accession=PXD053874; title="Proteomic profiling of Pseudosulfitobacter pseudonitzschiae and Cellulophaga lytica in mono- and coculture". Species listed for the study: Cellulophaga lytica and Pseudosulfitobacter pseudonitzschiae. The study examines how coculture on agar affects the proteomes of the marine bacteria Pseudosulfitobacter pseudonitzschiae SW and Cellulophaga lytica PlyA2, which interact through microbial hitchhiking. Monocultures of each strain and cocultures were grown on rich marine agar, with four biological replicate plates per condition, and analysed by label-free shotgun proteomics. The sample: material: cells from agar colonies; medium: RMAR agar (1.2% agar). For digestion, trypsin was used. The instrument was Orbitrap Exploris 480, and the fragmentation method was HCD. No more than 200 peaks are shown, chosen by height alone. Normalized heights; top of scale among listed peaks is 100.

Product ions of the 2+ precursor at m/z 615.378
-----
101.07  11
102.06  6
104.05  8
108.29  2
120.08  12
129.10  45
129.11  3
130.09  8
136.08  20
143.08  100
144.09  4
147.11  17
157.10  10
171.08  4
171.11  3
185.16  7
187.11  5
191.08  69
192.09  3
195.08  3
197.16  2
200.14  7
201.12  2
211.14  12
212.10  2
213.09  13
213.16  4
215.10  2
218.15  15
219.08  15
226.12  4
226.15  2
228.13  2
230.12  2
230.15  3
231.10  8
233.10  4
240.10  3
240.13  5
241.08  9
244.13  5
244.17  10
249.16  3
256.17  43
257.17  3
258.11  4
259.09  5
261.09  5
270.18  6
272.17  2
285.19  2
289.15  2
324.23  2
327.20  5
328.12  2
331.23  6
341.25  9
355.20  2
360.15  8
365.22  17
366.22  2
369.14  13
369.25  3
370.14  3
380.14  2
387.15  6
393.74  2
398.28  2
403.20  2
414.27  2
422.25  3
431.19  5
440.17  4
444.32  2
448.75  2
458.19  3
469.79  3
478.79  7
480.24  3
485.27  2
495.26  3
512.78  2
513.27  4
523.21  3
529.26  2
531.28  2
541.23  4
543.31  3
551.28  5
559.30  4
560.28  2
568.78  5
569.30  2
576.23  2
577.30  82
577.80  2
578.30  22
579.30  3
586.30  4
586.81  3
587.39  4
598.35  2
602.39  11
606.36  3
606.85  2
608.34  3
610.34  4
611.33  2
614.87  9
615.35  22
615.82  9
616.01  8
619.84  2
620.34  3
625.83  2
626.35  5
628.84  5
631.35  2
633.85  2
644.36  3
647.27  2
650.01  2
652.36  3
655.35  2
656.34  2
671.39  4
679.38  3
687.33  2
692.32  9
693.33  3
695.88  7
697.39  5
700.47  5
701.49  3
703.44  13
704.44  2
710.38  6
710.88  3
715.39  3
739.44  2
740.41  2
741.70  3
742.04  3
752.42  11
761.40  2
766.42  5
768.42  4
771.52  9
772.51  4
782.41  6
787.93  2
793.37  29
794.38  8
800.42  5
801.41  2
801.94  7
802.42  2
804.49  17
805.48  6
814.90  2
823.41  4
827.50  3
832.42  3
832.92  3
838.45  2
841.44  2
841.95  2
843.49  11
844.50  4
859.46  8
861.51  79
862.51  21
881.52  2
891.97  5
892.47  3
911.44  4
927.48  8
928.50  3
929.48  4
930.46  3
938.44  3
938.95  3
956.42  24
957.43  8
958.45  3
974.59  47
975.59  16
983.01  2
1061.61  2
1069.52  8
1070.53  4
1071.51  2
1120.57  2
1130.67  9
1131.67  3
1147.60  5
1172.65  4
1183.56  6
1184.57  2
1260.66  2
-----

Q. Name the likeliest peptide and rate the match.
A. VGVLGTTGTILAK, 99%

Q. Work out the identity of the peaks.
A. 129.10 a2, 130.09 y1-NH3, 147.11 y1, 157.10 b2, 200.14 y2-H2O, 201.12 y2-NH3, 218.15 y2, 256.17 b3, 257.17 b3 iso1, 270.18 int. GVL, 327.20 int. GVLG, 331.23 y3, 341.25 a4, 369.25 b4, 393.74 y8-H2O 2+, 422.25 y9-H2O 2+, 444.32 y4, 478.79 y10-H2O 2+, 602.39 y6, 703.44 y7, 704.44 y7 iso1, 768.42 b9-H2O, 804.49 y8, 805.48 y8 iso1, 843.49 y9-H2O, 844.50 y9-H2O iso1, 861.51 y9, 862.51 y9 iso1, 881.52 b10-H2O, 974.59 y10, 975.59 y10 iso1, 1130.67 y12, 1131.67 y12 iso1
Likely also present: SMEEQATKIEKNLYTDPDFAK/4 at m/z 615.30, with 219.08 b2, 365.22 y3, 480.24 y4, 577.30 y5, 692.32 y6, 793.37 y7, 1069.52 y9, 1183.56 y10